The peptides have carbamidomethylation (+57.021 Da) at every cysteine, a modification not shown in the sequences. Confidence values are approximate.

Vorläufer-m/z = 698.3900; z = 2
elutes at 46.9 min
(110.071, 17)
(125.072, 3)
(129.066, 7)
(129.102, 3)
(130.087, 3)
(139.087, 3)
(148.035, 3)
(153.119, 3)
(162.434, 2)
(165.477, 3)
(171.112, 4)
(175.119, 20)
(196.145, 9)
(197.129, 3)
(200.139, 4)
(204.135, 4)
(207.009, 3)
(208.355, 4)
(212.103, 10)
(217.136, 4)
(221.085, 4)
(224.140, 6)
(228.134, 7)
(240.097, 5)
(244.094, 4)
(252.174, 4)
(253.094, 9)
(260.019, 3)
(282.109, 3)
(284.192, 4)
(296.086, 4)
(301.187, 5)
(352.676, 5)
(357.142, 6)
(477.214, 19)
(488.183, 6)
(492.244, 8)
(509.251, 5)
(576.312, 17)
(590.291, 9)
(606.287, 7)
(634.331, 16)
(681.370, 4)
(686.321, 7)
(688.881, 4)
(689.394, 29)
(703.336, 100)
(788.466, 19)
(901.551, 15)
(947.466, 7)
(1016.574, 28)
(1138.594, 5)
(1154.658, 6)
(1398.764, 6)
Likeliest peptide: QIHDIVLVGGSTR via the M+1 peak
Reliability: strong
Modifications: none | Formula: C60H103N19O19 | Matched intensity: 37% | Bonds covered: 6 of 12 | Neutral mass: 1394.765 Da (M+1 peak) | Stretches of unproven order: Q1-H3, V8-T12
Fragment ions: 175.119 y1, 576.312 y6, 689.394 y7, 788.466 y8, 901.551 y9, 1016.574 y10, 224.140 b2-H2O, 477.214 b4-NH3, 590.291 b5-NH3, 688.881 p-H2O²⁺, 110.071 imm H

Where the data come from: The sample is from Homo sapiens. Method used for fragmentation: HCD.